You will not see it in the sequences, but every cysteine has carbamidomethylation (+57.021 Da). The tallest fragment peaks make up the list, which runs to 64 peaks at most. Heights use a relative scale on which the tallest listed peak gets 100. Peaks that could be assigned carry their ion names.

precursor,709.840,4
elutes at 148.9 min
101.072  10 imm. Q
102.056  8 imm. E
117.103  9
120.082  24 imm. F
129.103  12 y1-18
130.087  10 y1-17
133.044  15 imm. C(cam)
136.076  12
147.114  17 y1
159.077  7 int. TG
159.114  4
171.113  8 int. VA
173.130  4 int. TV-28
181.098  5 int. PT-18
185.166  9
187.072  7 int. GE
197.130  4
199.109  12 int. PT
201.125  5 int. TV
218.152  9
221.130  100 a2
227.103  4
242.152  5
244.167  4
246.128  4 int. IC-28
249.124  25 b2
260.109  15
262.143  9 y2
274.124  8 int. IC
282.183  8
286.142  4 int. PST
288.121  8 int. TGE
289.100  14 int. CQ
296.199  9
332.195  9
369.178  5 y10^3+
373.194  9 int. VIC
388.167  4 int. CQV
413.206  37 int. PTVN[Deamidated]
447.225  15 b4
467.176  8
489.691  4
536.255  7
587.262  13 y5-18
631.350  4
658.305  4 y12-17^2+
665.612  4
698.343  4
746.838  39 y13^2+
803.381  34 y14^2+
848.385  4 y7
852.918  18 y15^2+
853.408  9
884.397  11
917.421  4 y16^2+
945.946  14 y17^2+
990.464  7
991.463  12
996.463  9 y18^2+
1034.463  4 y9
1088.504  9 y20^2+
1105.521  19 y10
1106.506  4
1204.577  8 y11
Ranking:
#1 TFPTVN[Deamidated]PSTGEVICQVAEGDKEDVDK - firm
Mods: deamidation on N6
Monoisotopic mass: 2835.3120 Da
Share of listed intensity explained: 76%
Measured neutral mass: 2835.331 Da

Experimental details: Organism(s): Homo sapiens. Sample details: method: Q Exactive, LC-MS/MS. Digested with trypsin. How were the ions fragmented? By HCD.